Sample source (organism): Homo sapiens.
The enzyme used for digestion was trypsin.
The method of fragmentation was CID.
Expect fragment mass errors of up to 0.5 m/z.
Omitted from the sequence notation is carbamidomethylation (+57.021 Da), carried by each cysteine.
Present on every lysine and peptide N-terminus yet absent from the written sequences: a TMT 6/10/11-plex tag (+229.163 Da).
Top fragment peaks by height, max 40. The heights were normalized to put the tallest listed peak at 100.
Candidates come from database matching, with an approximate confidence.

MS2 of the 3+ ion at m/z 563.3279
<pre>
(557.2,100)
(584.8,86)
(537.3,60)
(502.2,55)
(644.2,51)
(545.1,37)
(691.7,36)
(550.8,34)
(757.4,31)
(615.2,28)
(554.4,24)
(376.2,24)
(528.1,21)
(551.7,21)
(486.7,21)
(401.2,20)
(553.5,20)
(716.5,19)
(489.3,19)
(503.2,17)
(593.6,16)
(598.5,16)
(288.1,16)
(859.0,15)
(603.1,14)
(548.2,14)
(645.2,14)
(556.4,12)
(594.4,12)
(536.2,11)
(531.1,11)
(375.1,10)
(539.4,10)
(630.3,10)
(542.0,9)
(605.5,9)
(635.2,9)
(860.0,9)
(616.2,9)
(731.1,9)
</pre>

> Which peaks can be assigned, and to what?
y2	288.1
y3	401.2
b6^2	486.7
y4	502.2
y4 M+1	503.2
b7^2	537.3
precursor-H2O^3	557.2
b8-H2O^2	584.8
b8^2	593.6
y5	615.2
y5 M+1	616.2
b9-H2O^2	635.2
b9^2	644.2
b10-H2O^2	691.7
y6	716.5
b11^2	757.4

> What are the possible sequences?
IEEEELTLTILR
Confidence: 0.99

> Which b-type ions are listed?
b6, b7, b8, b9 and b11.

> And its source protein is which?
Protein scribble homolog (SCRIB, Q14160), residues 722 to 733.

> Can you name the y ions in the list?
y2, y3, y4, y5 and y6.